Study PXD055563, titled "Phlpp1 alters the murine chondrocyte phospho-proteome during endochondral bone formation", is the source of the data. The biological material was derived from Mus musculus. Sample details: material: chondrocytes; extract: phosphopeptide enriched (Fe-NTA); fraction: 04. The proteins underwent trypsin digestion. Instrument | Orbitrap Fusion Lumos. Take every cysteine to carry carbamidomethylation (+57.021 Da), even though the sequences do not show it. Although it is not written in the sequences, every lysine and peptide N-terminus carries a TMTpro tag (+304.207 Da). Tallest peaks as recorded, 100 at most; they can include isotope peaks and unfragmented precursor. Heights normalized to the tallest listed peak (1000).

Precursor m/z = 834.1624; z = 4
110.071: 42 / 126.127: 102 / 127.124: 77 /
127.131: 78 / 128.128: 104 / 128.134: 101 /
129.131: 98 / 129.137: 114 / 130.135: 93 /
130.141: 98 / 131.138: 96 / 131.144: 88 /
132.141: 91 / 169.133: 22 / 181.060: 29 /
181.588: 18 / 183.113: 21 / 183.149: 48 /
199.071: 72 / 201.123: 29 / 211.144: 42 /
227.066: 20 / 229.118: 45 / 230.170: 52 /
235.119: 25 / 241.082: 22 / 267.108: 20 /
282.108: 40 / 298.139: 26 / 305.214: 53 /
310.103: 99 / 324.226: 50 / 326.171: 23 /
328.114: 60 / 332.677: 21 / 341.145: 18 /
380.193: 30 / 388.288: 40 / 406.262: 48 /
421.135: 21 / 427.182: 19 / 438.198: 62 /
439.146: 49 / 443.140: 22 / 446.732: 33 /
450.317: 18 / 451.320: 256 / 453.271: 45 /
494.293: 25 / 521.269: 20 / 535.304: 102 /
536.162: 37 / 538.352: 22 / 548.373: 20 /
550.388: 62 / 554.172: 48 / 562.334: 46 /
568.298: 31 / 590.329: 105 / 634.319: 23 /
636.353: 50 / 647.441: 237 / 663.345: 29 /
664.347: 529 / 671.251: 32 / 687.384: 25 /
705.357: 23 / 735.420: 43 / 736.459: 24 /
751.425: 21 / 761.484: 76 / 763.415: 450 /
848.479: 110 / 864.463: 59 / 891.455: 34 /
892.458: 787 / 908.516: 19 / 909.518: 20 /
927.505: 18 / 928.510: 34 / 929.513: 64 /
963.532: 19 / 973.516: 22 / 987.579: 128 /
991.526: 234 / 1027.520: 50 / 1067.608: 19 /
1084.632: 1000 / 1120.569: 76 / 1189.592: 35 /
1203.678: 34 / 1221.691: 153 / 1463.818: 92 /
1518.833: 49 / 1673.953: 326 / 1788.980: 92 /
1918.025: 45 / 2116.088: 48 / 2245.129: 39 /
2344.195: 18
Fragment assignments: 110.071 imm(H), 126.127 reporter ion, 127.124 reporter ion, 127.131 reporter ion, 128.128 reporter ion, 128.134 reporter ion, 129.131 reporter ion, 129.137 reporter ion, 130.135 reporter ion, 130.141 reporter ion, 131.138 reporter ion, 131.144 reporter ion, 132.141 reporter ion, 183.149 int(PI-CO), 201.123 int(EV-CO), 211.144 int(PI), 229.118 int(EV), 235.119 int(HP), 267.108 int(EH), 305.214 whole tag, 324.226 y(3)++, 326.171 int(DPI), 341.145 int(PEN), 380.193 int(LEH), 406.262 b(1), 438.198 int(PPEN), 451.320 y(1), 453.271 int(PILE), 494.293 y(6)++, 535.304 b(2), 550.388 y(2), 590.329 int(PILEH), 634.319 int(PPENPV), 636.353 a(3), 647.441 y(3), 664.347 b(3), 687.384 int(PILEHP), 735.420 a(4), 761.484 y(4), 763.415 b(4), 864.463 a(5), 892.458 b(5), 963.532 a(6), 973.516 b(6)-H2O, 987.579 y(6), 991.526 b(6), 1067.608 y(7)-NH3, 1084.632 y(7), 1120.569 b(7), 1189.592 b(8)-H3PO4, 1203.678 y(8)-H2O, 1221.691 y(8), 1463.818 y(10), 1673.953 y(12), 1788.980 y(13), 1918.025 y(14), 2116.088 y(16)-H3PO4, 2245.129 y(17)-H3PO4, 2344.195 y(18)-H3PO4
Top candidate: TEEVEVES[+79.9663]EEDPILEHPPENPVK - 99%
Chemical formula: C130[13C]14H228N29[15N]4O54P; Protein match: Protein IMPACT (Impact, O55091); Location: 130-152; Organism: Mus musculus